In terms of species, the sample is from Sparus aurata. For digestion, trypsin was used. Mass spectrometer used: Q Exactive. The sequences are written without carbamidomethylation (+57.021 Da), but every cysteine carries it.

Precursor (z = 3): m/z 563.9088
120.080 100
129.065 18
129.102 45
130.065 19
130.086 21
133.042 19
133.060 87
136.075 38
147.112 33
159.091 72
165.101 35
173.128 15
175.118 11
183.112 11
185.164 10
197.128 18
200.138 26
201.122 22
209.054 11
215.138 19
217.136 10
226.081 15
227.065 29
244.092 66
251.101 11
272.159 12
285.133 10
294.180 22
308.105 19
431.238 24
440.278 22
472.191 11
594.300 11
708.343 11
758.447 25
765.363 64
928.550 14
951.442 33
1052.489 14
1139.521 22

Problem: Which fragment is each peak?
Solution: 147.112 y1 +K, 294.180 y2 +F, 431.238 y3 +H, 594.300 y4 +Y, 708.343 y5 +N, 765.363 y6 +G, 951.442 y7 +W, 1052.489 y8 +T, 1139.521 y9 +S, 244.092 b2 +DQ, 129.102 y1-H2O, 130.086 y1-NH3, 226.081 b2-H2O, 227.065 b2-NH3, 285.133 HF internal, 308.105 FC internal, 472.191 GNYH internal, 120.080 immonium F, 133.042 immonium C(cam), 136.075 immonium Y, 159.091 immonium W

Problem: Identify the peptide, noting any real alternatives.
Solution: DQFCSTWGNYHFK (prob. 99%)

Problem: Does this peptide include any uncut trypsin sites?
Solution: No, none.